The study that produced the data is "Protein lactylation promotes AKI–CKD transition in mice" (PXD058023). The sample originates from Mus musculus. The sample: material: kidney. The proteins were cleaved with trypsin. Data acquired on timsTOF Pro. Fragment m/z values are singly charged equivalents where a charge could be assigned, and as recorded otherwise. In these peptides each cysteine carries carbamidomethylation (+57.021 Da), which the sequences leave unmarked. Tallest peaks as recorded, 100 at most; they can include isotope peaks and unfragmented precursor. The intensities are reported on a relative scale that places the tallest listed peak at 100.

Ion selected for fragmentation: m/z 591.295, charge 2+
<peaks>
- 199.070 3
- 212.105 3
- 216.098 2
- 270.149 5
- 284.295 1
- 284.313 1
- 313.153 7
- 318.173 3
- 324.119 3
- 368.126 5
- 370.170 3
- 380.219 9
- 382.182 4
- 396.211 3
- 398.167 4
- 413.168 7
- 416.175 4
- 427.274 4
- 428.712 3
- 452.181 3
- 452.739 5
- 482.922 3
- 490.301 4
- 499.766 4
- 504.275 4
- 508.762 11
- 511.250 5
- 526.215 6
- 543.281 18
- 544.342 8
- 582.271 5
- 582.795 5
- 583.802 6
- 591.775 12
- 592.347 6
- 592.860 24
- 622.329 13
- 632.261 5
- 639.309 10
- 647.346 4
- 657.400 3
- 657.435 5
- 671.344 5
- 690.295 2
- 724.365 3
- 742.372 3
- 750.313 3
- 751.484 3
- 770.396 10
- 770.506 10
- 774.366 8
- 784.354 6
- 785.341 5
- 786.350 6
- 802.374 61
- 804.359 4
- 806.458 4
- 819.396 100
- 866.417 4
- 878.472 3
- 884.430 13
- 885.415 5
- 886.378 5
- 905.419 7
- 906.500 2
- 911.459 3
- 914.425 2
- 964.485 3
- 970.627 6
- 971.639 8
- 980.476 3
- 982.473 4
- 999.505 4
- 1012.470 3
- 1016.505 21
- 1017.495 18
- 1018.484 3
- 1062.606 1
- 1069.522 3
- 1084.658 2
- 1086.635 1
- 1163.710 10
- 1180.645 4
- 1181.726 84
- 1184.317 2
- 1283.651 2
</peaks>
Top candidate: LGPNEQYK[+86.0368]F
Posterior probability: 0.90
PTMs: hydroxyisobutyrylation on K8
Calculated mass: 1180.5764 Da
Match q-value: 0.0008
Taxon: Mus musculus
Observed mass: 1180.575 Da
Peptide ends: one end was not made by the enzyme
Residues whose order the peaks leave open: L1-P3, N4-E5
Interpreted peaks: y2+ at 380.219, int GPNE at 398.167, b5+ at 511.250, y3+ at 543.281, b6+ at 639.309, y4+ at 671.344, b7-NH3+ at 785.341, b7+ at 802.374, y6+ at 914.425, b8+ at 1016.505